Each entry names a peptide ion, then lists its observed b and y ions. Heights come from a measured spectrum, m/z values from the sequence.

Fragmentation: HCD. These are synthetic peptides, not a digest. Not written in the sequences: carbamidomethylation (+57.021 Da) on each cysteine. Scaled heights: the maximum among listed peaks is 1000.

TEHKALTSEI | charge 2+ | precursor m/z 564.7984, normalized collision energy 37
(132.102, 1000) y1
(368.156, 924) b3
(567.289, 747) b5
(496.251, 481) b4
(680.373, 468) b6
(231.098, 316) b2
(898.499, 253) y8
(868.452, 190) b8
(781.420, 152) b7
(391.214, 101) b7²⁺

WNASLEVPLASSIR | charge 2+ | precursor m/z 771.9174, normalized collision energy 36
(743.441, 1000) y7
(971.552, 380) y9
(842.509, 360) y8
(1171.668, 290) y11
(1242.705, 270) y12
(301.130, 230) b2
(1084.636, 190) y10
(175.119, 110) y1
(372.167, 100) b3
(1356.748, 70) y13
(533.304, 60) y5
(462.267, 50) y4
(375.235, 30) y3
(646.388, 30) y6
(288.203, 20) y2
(459.199, 20) b4
(372.224, 10) y7²⁺
(701.325, 10) b6

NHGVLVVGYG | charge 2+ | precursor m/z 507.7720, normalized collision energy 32
(620.352, 1000) b6
(521.283, 780) b5
(776.441, 700) b8
(239.103, 500) y2
(408.199, 480) b4
(309.131, 240) b3
(252.109, 220) b2
(719.420, 210) b7
(296.124, 120) y3
(395.193, 70) y4
(310.679, 60) b6²⁺
(360.214, 40) b7²⁺
(388.724, 30) b8²⁺

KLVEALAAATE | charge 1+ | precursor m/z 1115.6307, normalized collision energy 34
(725.456, 1000) b7
(796.493, 890) b8
(654.419, 810) b6
(541.334, 660) b5
(867.530, 570) b9
(341.255, 270) b3
(470.297, 240) b4
(968.578, 150) b10
(242.186, 100) b2
(249.108, 60) y2
(320.145, 20) y3
(148.060, 10) y1
(391.182, 10) y4
(462.219, 10) y5

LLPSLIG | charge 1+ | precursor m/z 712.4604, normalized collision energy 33
(486.292, 1000) y5
(411.260, 930) b4
(227.175, 300) b2
(524.344, 300) b5
(189.123, 110) y2
(302.207, 110) y3
(637.428, 90) b6
(324.228, 50) b3
(389.239, 50) y4

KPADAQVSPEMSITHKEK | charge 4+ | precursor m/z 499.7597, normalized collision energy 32
(600.308, 1000) y10²⁺
(611.315, 650) b6
(643.824, 360) y11²⁺
(710.383, 250) b7
(400.541, 230) y10³⁺
(973.514, 170) y8
(483.256, 150) b5
(693.358, 130) y12²⁺
(842.473, 130) y7
(642.357, 120) y5
(399.211, 110) b8²⁺
(551.782, 100) y9²⁺
(306.161, 90) b6²⁺
(487.260, 90) y8²⁺
(412.219, 80) b4
(1102.556, 80) y9
(541.309, 70) y4
(147.113, 60) y1
(404.250, 60) y3
(276.155, 50) y2
(429.552, 50) y11³⁺
(755.441, 50) y6
(797.415, 50) b8
(297.192, 30) b3
(226.155, 20) b2
(355.695, 20) b7²⁺
(421.740, 20) y7²⁺
(617.309, 20) b17³⁺
(621.295, 20) b12²⁺
(1199.609, 20) y10
(368.190, 10) y9³⁺
(623.312, 10) y17³⁺
(925.459, 10) b17²⁺